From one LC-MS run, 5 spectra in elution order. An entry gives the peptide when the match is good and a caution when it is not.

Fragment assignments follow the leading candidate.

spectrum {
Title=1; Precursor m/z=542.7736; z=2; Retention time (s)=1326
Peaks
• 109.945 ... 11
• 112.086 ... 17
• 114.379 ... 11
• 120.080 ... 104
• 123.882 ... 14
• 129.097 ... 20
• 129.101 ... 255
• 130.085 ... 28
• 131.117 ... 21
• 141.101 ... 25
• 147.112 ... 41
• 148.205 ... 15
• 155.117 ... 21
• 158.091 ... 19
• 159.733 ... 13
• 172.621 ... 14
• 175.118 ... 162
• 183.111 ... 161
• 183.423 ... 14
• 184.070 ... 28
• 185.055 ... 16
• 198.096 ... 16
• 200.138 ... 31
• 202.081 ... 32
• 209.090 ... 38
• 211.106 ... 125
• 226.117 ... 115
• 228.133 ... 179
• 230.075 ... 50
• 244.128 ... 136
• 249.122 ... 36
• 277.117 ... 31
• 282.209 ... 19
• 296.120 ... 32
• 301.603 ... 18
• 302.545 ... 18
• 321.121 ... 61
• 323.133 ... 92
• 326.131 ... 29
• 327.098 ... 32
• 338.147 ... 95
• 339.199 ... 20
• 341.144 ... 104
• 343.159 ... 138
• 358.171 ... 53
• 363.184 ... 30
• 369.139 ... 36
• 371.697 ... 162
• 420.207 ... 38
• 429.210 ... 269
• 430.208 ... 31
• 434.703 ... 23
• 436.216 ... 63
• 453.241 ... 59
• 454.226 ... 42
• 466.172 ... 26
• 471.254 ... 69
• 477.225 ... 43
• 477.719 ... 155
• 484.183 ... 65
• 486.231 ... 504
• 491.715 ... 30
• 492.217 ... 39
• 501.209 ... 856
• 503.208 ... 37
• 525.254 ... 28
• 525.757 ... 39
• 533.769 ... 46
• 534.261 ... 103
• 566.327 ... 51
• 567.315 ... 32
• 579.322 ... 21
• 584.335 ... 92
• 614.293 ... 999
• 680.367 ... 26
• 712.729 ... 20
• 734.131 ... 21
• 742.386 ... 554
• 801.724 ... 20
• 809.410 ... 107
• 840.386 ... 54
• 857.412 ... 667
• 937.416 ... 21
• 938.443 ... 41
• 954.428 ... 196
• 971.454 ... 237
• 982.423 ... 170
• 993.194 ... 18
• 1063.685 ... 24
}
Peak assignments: 175.12 [y1 +R], 338.15 [y2 +M(+31.99)], 501.21 [y3 +Y], 614.29 [y4 +I], 742.39 [y5 +K], 371.70 [y5 2+], 857.41 [y6 +D], 429.21 [y6 2+], 971.45 [y7 +N], 486.23 [y7 2+], 228.13 [b2 +LN], 343.16 [b3 +D], 471.25 [b4 +K], 584.34 [b5 +I], 158.09 [y1-NH3], 321.12 [y2-NH3], 484.18 [y3-NH3], 363.18 [y5-NH3 2+], 840.39 [y6-NH3], 420.21 [y6-H2O 2+], 954.43 [y7-NH3], 477.23 [y7-H2O 2+], 477.72 [y7-NH3 2+], 211.11 [b2-NH3], 326.13 [b3-NH3], 453.24 [b4-H2O], 454.23 [b4-NH3], 566.33 [b5-H2O], 567.32 [b5-NH3], 200.14 [a2], 533.77 [prec-H2O 2+], 534.26 [prec-NH3 2+], 202.08 [int(ND-CO)], 230.08 [int(ND)], 244.13 [int(DK)], 327.10 [int(YM(+31.99))], 358.17 [int(NDK)], 112.09 [R-NH3 immonium]
Rank 1: LNDKIYM(+31.99)R
Confidence: highly likely
Modifications: dioxidation on M7
Precursor error: -5.2 ppm
Intensity explained: 75%
Protein's organism: Flavobacterium johnsoniae
Order not shown by the fragments: none

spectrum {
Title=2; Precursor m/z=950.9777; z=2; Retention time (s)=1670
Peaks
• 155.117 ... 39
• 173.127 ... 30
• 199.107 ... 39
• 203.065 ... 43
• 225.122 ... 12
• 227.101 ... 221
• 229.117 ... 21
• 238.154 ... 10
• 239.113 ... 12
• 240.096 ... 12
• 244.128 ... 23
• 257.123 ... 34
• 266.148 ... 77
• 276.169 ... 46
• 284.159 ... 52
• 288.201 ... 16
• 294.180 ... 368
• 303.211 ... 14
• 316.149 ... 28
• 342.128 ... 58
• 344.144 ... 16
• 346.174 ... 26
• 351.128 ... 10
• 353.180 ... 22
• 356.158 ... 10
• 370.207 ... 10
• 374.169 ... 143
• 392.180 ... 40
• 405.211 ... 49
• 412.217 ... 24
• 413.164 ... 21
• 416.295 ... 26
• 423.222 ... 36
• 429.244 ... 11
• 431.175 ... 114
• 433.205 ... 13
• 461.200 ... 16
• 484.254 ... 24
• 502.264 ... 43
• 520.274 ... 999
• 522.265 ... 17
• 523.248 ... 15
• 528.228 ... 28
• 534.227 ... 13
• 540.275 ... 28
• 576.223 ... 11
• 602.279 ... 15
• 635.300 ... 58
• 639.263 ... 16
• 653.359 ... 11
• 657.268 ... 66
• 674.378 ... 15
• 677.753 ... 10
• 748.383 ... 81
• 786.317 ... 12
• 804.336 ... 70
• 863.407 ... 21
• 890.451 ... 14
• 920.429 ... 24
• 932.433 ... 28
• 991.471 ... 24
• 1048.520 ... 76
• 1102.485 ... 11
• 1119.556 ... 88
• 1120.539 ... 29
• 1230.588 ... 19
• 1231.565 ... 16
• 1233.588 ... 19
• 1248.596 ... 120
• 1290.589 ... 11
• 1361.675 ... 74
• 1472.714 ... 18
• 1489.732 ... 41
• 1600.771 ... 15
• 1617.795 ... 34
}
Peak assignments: 303.21 [y2 +RK], 416.30 [y3 +I], 674.38 [y5 +EE], 890.45 [y7 +SE], 1048.52 [y9 +GT], 1119.56 [y10 +A], 1248.60 [y11 +E], 1361.68 [y12 +I], 1489.73 [y13 +Q], 1617.80 [y14 +Q], 284.16 [b2 +(+42.01)-LQ], 412.22 [b3 +Q], 540.28 [b4 +Q], 653.36 [b5 +I], 1230.59 [y11-H2O], 1231.57 [y11-NH3], 1472.71 [y13-NH3], 1600.77 [y14-NH3], 266.15 [b2-H2O], 522.27 [b4-H2O], 523.25 [b4-NH3], 370.21 [int(QQI)]
Rank 1: (+42.01)-LQQQIEAGTSEEEIRK
Confidence: more likely than not

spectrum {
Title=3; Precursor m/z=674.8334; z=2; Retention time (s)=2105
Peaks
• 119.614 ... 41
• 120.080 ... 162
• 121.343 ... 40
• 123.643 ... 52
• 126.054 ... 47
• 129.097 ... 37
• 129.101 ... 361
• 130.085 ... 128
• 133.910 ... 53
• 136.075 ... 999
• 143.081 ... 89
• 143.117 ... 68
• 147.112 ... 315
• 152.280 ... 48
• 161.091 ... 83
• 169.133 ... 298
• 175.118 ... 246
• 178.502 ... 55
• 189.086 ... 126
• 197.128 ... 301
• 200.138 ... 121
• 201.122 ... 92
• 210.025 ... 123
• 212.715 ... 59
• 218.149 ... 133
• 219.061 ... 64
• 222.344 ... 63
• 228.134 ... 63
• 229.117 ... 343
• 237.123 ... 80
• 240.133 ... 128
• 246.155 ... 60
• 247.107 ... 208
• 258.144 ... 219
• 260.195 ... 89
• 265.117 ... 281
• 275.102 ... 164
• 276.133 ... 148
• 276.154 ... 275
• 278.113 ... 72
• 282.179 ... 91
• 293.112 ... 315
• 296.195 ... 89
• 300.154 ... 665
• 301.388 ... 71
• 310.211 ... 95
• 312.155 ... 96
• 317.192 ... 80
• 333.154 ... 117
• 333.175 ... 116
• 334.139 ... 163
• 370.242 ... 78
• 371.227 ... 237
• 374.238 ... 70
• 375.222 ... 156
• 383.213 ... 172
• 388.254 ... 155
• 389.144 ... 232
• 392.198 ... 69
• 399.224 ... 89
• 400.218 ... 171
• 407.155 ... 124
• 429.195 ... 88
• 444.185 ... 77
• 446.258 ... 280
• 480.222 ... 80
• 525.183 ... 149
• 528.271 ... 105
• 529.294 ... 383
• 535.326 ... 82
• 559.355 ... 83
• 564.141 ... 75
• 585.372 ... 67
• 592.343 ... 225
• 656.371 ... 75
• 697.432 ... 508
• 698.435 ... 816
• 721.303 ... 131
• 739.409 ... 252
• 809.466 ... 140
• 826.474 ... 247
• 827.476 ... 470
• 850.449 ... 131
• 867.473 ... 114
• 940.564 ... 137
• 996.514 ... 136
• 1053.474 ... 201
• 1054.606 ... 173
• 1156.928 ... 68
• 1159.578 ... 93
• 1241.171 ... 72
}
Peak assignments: 147.11 [y1 +K], 260.20 [y2 +L], 388.25 [y3 +Q], 535.33 [y4 +F], 592.34 [y5 +G], 739.41 [y6 +F], 867.47 [y7 +Q], 996.51 [y8 +E], 1159.58 [y9 +Y], 189.09 [b2 +ST], 129.10 [y1-H2O], 130.09 [y1-NH3], 370.24 [y3-H2O], 371.23 [y3-NH3], 850.45 [y7-NH3], 334.14 [b3-H2O], 161.09 [a2], 333.15 [int(QFG)], 480.22 [int(QFGF)], 120.08 [F immonium], 136.08 [Y immonium]
Rank 1: STYEQFGFQLK via the M+1 peak
Confidence: highly likely
Modifications: none
Intensity explained: 27%
Order not shown by the fragments: S1-T2

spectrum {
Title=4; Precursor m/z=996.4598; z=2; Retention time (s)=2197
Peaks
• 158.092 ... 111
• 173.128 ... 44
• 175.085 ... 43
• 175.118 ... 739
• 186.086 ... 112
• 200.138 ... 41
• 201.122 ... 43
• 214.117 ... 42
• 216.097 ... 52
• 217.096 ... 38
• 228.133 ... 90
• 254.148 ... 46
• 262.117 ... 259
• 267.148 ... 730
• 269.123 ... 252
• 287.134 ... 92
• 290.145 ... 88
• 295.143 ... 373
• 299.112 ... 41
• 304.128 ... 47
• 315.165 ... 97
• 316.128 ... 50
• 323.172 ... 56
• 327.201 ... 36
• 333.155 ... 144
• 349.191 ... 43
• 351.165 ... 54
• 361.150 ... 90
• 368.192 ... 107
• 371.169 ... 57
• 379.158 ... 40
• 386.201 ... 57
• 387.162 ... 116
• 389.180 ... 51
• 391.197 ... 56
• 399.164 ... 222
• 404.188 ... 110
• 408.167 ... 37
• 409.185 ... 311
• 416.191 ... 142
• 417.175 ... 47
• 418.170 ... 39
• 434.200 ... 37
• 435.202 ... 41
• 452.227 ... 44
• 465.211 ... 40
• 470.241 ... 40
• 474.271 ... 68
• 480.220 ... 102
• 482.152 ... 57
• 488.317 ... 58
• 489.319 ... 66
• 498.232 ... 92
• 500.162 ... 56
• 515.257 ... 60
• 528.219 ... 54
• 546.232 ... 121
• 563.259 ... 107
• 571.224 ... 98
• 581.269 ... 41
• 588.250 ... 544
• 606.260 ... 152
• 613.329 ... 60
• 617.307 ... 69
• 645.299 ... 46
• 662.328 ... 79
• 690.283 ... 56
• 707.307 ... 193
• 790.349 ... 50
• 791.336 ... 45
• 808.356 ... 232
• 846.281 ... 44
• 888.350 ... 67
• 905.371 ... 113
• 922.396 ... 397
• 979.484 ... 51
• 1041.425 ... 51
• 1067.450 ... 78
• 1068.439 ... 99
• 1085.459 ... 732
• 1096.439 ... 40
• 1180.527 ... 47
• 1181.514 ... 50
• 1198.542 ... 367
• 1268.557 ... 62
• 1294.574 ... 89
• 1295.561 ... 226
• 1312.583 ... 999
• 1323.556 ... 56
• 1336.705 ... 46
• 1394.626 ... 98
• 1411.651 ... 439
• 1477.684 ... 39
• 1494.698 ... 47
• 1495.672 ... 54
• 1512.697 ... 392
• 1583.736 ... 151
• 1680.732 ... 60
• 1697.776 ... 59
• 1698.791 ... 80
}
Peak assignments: 175.12 [y1 +R], 290.15 [y2 +D], 404.19 [y3 +N], 606.26 [y4 +W(+15.99)], 707.31 [y5 +T], 808.36 [y6 +T], 922.40 [y7 +N], 1085.46 [y8 +Y], 1198.54 [y9 +L], 1312.58 [y10 +N], 1411.65 [y11 +V], 1512.70 [y12 +T], 1583.74 [y13 +A], 1697.78 [y14 +N], 295.14 [b2 +FF], 409.19 [b3 +N], 480.22 [b4 +A], 581.27 [b5 +T], 158.09 [y1-NH3], 387.16 [y3-NH3], 588.25 [y4-H2O], 690.28 [y5-NH3], 790.35 [y6-H2O], 905.37 [y7-NH3], 1067.45 [y8-H2O], 1068.44 [y8-NH3], 1180.53 [y9-H2O], 1181.51 [y9-NH3], 1294.57 [y10-H2O], 1295.56 [y10-NH3], 1394.63 [y11-NH3], 1494.70 [y12-H2O], 1495.67 [y12-NH3], 563.26 [b5-H2O], 662.33 [b6-H2O], 267.15 [a2], 452.23 [a4], 173.13 [int(TV-CO)], 186.09 [int(NA)], 200.14 [int(NL-CO)], 201.12 [int(TV)], 214.12 [int(VN)], 216.10 [int(NT)], 228.13 [int(NL)], 262.12 [int(FN)], 269.12 [int(NAT-H2O)], 287.13 [int(NAT)], 304.13 [int(TW(+15.99))], 315.17 [int(TVN)], 327.20 [int(VNL)], 333.16 [int(FNA)], 361.15 [int(YNT-H2O)], 379.16 [int(YNT)], 386.20 [int(NATV)], 391.20 [int(NLY)], 418.17 [int(TW(+15.99)N)], 434.20 [int(FNAT)], 1698.79 [y14 iso1]
Rank 1: FFNATVNLYNTTW(+15.99)NDR
Confidence: highly likely
Modifications: oxidation on W13
Precursor error: -6.2 ppm
Intensity explained: 80%
Protein's organism: Flavobacterium johnsoniae
Order not shown by the fragments: none

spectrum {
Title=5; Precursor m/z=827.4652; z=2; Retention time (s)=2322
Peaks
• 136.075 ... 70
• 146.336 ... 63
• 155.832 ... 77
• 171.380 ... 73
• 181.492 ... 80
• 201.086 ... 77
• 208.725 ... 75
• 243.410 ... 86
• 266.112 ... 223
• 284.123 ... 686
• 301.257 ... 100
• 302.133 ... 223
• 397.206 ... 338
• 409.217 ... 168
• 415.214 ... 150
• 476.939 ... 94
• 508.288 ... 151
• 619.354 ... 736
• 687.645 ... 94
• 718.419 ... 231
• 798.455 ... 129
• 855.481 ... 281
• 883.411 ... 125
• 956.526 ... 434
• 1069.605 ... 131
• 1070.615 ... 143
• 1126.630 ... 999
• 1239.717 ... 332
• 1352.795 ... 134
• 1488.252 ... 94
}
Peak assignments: 619.35 [y5], 718.42 [y6 +V], 855.48 [y7 +H], 956.53 [y8 +T], 1069.61 [y9 +L], 1126.63 [y10 +G], 1239.72 [y11 +I], 1352.80 [y12 +L], 201.09 [b2 +(+42.01)-AS], 302.13 [b3 +T], 415.21 [b4 +L], 284.12 [b3-H2O], 397.21 [b4-H2O], 409.22 [int(GLTH)], 136.08 [Y immonium], 1070.62 [y9 iso1]
Rank 1: (+42.01)-ASTLIGLTHVPAYIR
Confidence: highly likely
Modifications: acetylation on the N-terminus
Precursor error: -5.5 ppm
Intensity explained: 78%
Protein's organism: Flavobacterium johnsoniae
Order not shown by the fragments: A1-S2, P11-R15

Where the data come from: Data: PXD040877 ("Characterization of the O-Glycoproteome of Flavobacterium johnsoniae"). Sample from Flavobacterium johnsoniae UW101. The sample: strain: UW101; material: soluble fraction; extract: SDS-PAGE gel bands, trypsin digest. Enzymatic digestion was performed using trypsin. The experiment used Orbitrap Fusion Lumos as its mass spectrometer.